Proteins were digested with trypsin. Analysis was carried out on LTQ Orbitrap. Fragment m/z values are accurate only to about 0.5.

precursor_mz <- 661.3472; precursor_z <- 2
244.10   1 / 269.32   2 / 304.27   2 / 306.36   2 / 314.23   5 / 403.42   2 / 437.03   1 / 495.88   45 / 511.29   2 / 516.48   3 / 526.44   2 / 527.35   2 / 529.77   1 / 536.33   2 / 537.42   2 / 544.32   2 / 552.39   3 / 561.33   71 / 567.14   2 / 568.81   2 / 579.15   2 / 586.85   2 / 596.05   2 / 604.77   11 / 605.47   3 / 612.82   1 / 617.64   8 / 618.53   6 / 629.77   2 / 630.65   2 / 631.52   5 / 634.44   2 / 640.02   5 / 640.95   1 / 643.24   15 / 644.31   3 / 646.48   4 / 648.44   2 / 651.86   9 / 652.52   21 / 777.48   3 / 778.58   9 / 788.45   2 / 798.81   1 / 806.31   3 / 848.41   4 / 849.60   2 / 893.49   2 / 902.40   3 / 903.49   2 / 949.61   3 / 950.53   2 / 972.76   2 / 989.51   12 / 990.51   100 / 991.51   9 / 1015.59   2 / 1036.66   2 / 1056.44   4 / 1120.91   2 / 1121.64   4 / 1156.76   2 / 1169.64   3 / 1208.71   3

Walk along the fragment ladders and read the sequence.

The precursor ion (m/z 661.3472, charge 2+) has a neutral mass of 1320.680 Da.

y ions: C-terminus first, starting mass water plus a proton (19.018):
y? 403.42: +384.40 = a gap, not read here
y? 516.48: +113.06 = L/I
y? 631.52: +115.04 = D
y? 778.58: +147.06 = F
y? 893.49: +114.91 = D
y? 990.51: +97.02 = P
y? 1121.64: +131.13 = M
y? 1208.71: +87.07 = S
From the last y ion up to MH+: 112.98 = L/I

b ions, from the N-terminus, starting at a proton (1.007):
b? 806.31: +805.30 = a gap, not read here
b? 1056.44: +250.13 = perhaps H + L/I, or S + Y (order unknown)
b? 1169.64: +113.20 = L/I
Last b -> MH+ - H2O (whole peptide): 134.04 = a gap, not read here

The complement of y 403.42 lies 137.17 from b 1056.44: H

Together the steps give LSMPDFDLHL<gap 134.04>, with each open stretch written as its mass. L is written for L/I.

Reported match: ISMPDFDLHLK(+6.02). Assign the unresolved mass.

K(+6.02) weighs 134.115, for the gap of 134.04.
Whole peptide: calculated 1320.684 Da, measured 1320.680.

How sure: 99%
Peak assignments: 314.23 [b3-H2O], 403.42 [y3], 495.88 [y8++], 516.48 [y4], 552.39 [y9-H2O++], 561.33 [y9++], 604.77 [y10++], 631.52 [y5], 652.52 [precursor-H2O++], 778.58 [y6], 806.31 [b7], 893.49 [y7], 990.51 [y8], 991.51 [y8 M+1], 1056.44 [b9], 1121.64 [y9], 1169.64 [b10], 1208.71 [y10]